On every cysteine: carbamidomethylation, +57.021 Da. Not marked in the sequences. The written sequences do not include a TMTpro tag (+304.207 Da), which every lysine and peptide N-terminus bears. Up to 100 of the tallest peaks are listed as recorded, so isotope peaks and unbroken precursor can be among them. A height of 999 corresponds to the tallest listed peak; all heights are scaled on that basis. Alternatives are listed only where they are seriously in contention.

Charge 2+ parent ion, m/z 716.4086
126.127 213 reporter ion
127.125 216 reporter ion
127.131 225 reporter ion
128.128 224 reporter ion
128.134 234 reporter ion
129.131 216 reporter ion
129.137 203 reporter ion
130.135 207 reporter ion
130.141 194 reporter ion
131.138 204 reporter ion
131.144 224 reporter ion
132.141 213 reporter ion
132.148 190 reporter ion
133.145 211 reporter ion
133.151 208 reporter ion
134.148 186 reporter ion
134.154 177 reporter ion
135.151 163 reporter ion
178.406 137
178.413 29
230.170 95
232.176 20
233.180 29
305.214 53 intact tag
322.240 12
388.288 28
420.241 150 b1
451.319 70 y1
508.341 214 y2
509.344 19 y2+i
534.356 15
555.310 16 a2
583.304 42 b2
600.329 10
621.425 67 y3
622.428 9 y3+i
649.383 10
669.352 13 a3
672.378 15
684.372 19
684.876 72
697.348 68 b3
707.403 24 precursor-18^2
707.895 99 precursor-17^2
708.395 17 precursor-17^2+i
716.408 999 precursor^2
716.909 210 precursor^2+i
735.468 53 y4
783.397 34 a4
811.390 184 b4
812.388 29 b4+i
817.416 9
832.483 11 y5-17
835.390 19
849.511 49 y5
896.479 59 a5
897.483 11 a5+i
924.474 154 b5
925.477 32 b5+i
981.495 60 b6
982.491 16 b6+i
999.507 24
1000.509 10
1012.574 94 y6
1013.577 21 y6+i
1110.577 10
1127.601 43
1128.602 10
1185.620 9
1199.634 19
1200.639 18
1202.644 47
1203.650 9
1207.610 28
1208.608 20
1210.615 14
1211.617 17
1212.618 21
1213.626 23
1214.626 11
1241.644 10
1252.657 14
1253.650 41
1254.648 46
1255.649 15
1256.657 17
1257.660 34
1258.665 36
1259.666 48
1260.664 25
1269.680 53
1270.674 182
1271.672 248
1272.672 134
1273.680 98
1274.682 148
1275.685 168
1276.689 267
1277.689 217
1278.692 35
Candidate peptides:
- DYNNIGK (99%)
Calculated mass: 1430.8015 Da; Error: +0.8 ppm; Explained intensity: 71%; Bond coverage: 6 of 6; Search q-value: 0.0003; Residues whose order the peaks leave open: none

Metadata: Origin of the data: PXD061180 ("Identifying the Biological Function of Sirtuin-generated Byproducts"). Biological source: Homo sapiens. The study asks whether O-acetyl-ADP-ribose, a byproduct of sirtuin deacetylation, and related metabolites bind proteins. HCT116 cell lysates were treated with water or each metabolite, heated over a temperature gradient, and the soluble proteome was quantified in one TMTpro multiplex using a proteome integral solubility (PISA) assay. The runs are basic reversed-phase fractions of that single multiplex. Conditions of this sample: strain: HCT116; material: cell lysate; extract: soluble fraction after 48-58 °C heat gradient; multiplexed treatments: water control, O-acetyl-ADP-ribose, ADP-ribose, nicotinamide, NAD, AMP (1 mM each). Proteolysis was carried out with trypsin. Instrument = Orbitrap Fusion Lumos; fragmentation = HCD.